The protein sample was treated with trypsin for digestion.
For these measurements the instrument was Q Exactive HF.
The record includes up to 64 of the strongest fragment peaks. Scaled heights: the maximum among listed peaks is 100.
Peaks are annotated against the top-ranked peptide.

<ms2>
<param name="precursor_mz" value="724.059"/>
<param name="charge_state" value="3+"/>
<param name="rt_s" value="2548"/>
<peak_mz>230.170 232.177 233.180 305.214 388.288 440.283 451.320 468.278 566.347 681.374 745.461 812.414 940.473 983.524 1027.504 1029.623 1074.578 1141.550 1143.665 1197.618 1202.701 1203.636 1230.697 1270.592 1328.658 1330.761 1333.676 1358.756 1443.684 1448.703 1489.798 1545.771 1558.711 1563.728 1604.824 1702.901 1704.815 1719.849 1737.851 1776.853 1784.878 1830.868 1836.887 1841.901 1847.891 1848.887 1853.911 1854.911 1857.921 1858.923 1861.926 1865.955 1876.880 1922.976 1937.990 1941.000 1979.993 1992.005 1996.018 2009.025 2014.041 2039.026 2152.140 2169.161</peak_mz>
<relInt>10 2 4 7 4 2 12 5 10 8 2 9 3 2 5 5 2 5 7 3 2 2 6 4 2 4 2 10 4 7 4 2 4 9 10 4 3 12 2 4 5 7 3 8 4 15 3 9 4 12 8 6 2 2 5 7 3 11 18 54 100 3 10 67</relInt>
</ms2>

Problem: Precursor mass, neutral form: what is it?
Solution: Mass (neutral) 2169.155 Da, computed as (m/z − 1.00728) × 3.

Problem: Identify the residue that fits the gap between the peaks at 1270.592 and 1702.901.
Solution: Measured gap 432.309 versus residue mass 432.302: a match to lysine (K) with a TMTpro tag.

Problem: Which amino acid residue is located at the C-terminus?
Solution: Lysine, written K.

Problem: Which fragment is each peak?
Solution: 451.320 -> y1; 566.347 -> y2; 681.374 -> y3; 812.414 -> y4; 940.473 -> y5; 1027.504 -> y6; 1141.550 -> y7; 1270.592 -> y8; 1702.901 -> y9; 468.278 -> b1; 1029.623 -> b3; 1143.665 -> b4; 1230.697 -> b5; 1358.756 -> b6; 1489.798 -> b7; 1604.824 -> b8; 1719.849 -> b9; 440.283 -> a1; 1202.701 -> a5; 1330.761 -> a6; 305.214 -> whole tag

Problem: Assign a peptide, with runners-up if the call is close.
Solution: (tmtpro)-YK(tmtpro)ENSQMDDK(tmtpro)
Certainty: almost certain
Alternatives: n/a

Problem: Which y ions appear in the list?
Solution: y1, y2, y3, y4, y5, y6, y7, y8 and y9.

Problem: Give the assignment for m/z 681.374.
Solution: For m/z 681.374, the assignment is y3: the last 3 residues (DDK), charge 1+.

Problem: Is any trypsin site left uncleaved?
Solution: No cut occurred after K2, so the count is 1.

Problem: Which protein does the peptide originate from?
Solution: Vacuolar protein sorting-associated protein 35 (Vps35, A0A8I6AI89), residues 543 to 552.